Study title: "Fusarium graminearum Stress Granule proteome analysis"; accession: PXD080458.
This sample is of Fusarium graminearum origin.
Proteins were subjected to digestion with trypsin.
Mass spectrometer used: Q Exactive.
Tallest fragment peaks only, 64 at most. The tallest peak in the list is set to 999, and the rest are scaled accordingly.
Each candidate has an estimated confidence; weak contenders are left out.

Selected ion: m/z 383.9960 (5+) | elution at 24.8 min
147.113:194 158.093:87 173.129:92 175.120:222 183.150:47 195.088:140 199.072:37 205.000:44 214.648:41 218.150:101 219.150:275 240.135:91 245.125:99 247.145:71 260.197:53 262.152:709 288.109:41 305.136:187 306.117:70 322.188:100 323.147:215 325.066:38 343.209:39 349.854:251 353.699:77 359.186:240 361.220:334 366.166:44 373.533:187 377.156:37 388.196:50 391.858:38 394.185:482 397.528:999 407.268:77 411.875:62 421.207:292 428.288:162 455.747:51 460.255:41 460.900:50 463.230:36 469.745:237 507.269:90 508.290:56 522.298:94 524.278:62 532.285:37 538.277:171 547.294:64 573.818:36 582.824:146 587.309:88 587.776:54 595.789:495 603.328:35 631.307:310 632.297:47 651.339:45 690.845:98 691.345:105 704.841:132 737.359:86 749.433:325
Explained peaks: 397.53 (b11(3+)); 262.15 (y2); 595.79 (b11(2+)); 361.22 (y3); 631.31 (b12(2+)); 219.15 (internal FV-CO); 359.19 (b10(3+)); 469.75 (b9(2+)); 175.12 (y1); 538.28 (b10(2+)); 704.84 (b13(2+)); 245.13 (y2-NH3); 158.09 (y1-NH3); 247.15 (internal FV); 508.29 (y4); 343.21 (y3-H2O)
Ranking:
  RPSARPESGHDAFFVSR: 99%
Chemical formula: C83H126N28O25; Calculated monoisotopic mass: 1914.9449 Da; Precursor mass error: -0.7 ppm; Cleavages seen: 8 of 16; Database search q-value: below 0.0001; Source protein: PPM-type phosphatase domain-containing protein (FUG_LOCUS472481, A0A4E9EHS7); Species: Gibberella zeae; Observed mass: 1914.944 Da; Order not fixed by the main ion series: R1-G9
Another precursor seems to contribute: HGQALFVASEKPSHPIAK (5+), giving 147.11 (y1); 195.09 (b2); 218.15 (y2); 323.15 (b3); 394.19 (b4); 428.29 (y4); 507.27 (b5); 749.43 (y7)